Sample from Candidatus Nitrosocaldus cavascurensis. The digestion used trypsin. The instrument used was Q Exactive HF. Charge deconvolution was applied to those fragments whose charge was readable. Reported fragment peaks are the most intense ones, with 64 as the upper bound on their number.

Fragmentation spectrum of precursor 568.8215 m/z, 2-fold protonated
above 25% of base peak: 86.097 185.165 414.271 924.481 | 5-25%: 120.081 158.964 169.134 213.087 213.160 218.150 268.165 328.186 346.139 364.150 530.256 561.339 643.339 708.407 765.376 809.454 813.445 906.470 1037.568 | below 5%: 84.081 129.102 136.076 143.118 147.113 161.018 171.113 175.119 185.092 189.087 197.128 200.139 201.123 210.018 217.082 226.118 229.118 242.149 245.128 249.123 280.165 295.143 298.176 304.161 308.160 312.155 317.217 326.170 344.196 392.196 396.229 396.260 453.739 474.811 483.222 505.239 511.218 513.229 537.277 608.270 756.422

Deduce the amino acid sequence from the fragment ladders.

The precursor at m/z 568.8215 with charge 2+ has a neutral mass of 1135.628 Da.

y series from the C-terminal end, starting value H2O + H+ (19.018):
y1 147.113: +128.095 = K
y2 218.150: +71.037 = A
y3 317.217: +99.067 = V
y4 414.271: +97.054 = P
y5 561.339: +147.068 = F
y6 708.407: +147.068 = F
y7 809.454: +101.047 = T
y8 924.481: +115.027 = D
y9 1037.568: +113.087 = L/I
Step from the final y ion to the whole peptide (MH+): 99.07 = V

Beginning at a proton (1.007), read the b ions from the N-terminus:
b2 213.160: +212.153 = a gap, perhaps L/I + V
b3 328.186: +115.026 = D

It matches VIDTFFPVAK, which is 1135.628 Da by calculation. These steps cannot tell L from I.

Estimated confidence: secure
Fragment assignments: y1 = 147.113, y2 = 218.150, y3 = 317.217, y4 = 414.271, y5 = 561.339, y6 = 708.407, y7 = 809.454, y8 = 924.481, y9 = 1037.568, b2 = 213.160, b3 = 328.186, y1-H2O = 129.102, y2-H2O = 200.139, y2-NH3 = 201.123, y4-H2O = 396.260, y7-H2O++ = 396.229, y8-H2O = 906.470, y8-H2O++ = 453.739, a2 = 185.165, internal VA-CO = 143.118, internal PV-CO = 169.134, internal VA = 171.113, internal DT-CO = 189.087, internal PV = 197.128, internal DT = 217.082, internal ID = 229.118, internal FP = 245.128, internal TF = 249.123, internal PVA = 268.165, internal FF = 295.143, internal FPV = 344.196, internal DTF-H2O = 346.139, internal DTF = 364.150, internal FFP = 392.196, internal DTFF = 511.218, immonium K-NH3 = 84.081, immonium L/I = 86.097, immonium F = 120.081